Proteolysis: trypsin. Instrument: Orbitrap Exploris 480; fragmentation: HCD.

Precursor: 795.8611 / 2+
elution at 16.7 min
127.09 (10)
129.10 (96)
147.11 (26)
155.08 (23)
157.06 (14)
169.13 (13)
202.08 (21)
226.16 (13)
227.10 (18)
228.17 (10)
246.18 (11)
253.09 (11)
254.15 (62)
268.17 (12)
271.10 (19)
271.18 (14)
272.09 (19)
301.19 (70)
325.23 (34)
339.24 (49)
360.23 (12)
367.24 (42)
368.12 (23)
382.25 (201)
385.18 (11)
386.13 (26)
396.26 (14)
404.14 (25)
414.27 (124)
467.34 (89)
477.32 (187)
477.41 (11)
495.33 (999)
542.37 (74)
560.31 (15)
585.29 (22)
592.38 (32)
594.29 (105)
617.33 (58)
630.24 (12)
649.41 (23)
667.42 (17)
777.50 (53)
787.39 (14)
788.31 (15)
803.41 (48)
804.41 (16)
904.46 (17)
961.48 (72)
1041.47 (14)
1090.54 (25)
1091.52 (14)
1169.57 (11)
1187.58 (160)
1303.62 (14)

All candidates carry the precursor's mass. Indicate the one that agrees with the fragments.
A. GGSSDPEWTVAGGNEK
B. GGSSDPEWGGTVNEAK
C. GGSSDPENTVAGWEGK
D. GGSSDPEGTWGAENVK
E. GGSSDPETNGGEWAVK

D. Matching b and y ions: 7 for A, 8 for B, 7 for C, 14 for D and 8 for E.

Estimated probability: 99%
Explained peaks: 129.10 [y1-H2O] | 147.11 [y1] | 202.08 [b3] | 246.18 [y2] | 271.10 [b4-H2O] | 360.23 [y3] | 385.18 [int. PEGT] | 386.13 [b5-H2O] | 404.14 [b5] | 560.31 [y5] | 585.29 [y11-H2O 2+] | 594.29 [y11 2+] | 617.33 [y6] | 630.24 [b7] | 788.31 [b9] | 803.41 [y7] | 904.46 [y8] | 961.48 [y9] | 1169.57 [y11-H2O] | 1187.58 [y11]